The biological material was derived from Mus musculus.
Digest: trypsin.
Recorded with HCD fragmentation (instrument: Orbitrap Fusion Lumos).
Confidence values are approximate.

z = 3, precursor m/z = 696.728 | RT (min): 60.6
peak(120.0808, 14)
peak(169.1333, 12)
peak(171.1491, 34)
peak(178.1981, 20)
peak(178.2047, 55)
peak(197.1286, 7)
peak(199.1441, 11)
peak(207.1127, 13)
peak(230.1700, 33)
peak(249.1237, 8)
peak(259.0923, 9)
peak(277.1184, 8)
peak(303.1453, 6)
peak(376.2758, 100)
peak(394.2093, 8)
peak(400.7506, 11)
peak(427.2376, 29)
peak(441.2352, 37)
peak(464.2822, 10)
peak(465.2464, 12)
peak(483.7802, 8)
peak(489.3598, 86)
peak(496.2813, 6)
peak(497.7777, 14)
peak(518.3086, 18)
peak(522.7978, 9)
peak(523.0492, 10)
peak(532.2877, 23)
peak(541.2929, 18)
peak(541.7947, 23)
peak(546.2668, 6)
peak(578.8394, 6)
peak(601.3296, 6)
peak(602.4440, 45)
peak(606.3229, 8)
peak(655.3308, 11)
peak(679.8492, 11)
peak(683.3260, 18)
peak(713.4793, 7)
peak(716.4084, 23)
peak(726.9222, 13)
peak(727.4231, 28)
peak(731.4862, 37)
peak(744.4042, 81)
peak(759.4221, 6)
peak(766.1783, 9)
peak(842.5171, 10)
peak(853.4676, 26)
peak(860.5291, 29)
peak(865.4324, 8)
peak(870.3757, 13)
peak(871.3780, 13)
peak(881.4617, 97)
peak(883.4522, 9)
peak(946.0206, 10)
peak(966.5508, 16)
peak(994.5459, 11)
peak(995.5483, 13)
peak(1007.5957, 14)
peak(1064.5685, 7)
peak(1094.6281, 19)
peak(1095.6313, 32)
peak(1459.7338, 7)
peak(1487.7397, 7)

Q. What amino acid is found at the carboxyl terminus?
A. K, that is, lysine.

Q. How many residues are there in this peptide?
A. The peptide is 15 residues long.

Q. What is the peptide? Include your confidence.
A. VVYRPEHISFEELLK(+229.16)
Assignment confidence: secure
Competing matches: nothing close

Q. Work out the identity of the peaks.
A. 120.08: immonium F, 171.15: a2, 199.14: b2, 230.17: tag ion, 249.12: int(FE-CO), 259.09: int(EE), 277.12: int(FE), 376.28: y1, 441.24: b7++, 489.36: y2, 497.78: b8++, 518.31: b4, 532.29: b9-H2O++, 541.29: b9++, 541.79: b9++ 13C, 546.27: int(YRPE), 602.44: y3, 713.48: y4-H2O, 716.41: a6, 731.49: y4, 744.40: b6, 842.52: y5-H2O, 853.47: a7, 860.53: y5, 881.46: b7, 966.55: a8, 994.55: b8, 1007.60: y6, 1094.63: y7